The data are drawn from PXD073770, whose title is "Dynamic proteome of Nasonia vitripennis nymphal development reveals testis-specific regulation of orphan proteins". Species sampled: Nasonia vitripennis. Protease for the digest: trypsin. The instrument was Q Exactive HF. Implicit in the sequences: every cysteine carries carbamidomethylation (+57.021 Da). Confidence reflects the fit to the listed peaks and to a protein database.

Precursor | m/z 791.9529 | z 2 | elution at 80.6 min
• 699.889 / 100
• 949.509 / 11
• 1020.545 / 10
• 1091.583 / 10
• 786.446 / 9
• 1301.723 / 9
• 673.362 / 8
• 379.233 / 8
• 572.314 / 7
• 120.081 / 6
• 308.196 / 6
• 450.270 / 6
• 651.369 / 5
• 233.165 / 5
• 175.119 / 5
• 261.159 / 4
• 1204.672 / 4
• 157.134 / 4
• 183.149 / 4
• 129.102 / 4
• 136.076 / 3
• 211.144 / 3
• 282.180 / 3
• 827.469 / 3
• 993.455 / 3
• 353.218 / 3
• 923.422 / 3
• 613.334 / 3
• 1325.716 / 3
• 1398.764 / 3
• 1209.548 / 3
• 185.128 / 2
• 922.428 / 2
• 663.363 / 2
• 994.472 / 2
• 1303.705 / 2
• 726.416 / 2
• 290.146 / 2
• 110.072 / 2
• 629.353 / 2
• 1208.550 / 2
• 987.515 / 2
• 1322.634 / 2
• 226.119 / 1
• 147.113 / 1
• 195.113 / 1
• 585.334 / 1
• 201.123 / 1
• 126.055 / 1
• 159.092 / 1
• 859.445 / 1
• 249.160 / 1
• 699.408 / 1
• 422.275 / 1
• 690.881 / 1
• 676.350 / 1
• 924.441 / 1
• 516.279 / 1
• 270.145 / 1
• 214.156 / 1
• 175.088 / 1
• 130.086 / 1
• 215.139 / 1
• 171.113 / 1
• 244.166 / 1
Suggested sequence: AIPPLAAYLTPQATR [99%]
Mods: none
Molecular formula: C73H119N19O20
Calculated monoisotopic mass: 1581.8879 Da
Explained intensity: 76%
Order not shown by the fragments: A1-I2, P11-T14
Matched peaks: imm(Y) at 136.076, a2 at 157.134, y1 at 175.119, internal IP-CO at 183.149, b2 at 185.128, internal PP at 195.113, internal IP at 211.144, internal LT at 215.139, internal PQ at 226.119, b3 at 282.180, internal IPP at 308.196, internal PLAA at 353.218, b4 at 379.233, internal PPLAA at 450.270, internal PLAAY at 516.279, y5 at 572.314, internal PPLAAY at 613.334, y12++ at 651.369, y6 at 673.362, y13-H2O++ at 690.881, y13++ at 699.889, y7 at 786.446, y8 at 949.509, y9 at 1020.545, y10 at 1091.583, y11 at 1204.672, y12 at 1301.723, y13 at 1398.764